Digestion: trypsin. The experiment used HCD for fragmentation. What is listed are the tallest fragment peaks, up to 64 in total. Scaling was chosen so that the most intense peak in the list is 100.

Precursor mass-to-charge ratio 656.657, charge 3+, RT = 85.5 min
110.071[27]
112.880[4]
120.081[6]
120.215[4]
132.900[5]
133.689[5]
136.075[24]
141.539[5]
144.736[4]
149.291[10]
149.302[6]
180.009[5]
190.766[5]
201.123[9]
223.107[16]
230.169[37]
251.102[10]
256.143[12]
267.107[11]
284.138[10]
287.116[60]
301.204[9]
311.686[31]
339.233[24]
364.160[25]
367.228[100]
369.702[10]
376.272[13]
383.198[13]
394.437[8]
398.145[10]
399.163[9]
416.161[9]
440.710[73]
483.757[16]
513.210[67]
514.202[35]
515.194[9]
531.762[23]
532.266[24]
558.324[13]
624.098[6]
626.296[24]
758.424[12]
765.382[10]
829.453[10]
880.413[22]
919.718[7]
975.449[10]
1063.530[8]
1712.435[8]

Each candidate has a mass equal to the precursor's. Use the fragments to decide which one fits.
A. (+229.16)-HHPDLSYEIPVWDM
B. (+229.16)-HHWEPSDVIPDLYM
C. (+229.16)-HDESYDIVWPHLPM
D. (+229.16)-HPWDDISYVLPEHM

Candidate D.

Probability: 99%
Marked peaks: 287.12 [y2] | 416.16 [y3] | 513.21 [y4] | 626.30 [y5] | 975.45 [y8] | 367.23 [b1] | 765.38 [b4] | 383.20 [b4++] | 880.41 [b5] | 440.71 [b5++] | 398.15 [y3-H2O] | 531.76 [b7-H2O++] | 339.23 [a1] | 201.12 [internal-IS] | 223.11 [internal-SY-CO] | 251.10 [internal-SY] | 256.14 [internal-PW-CO] | 267.11 [internal-EH] | 284.14 [internal-PW] | 364.16 [internal-PEH] | 399.16 [internal-PWD] | 110.07 [imm. H] | 136.08 [imm. Y] | 230.17 [whole tag] | 532.27 [b7-H2O++ M+1]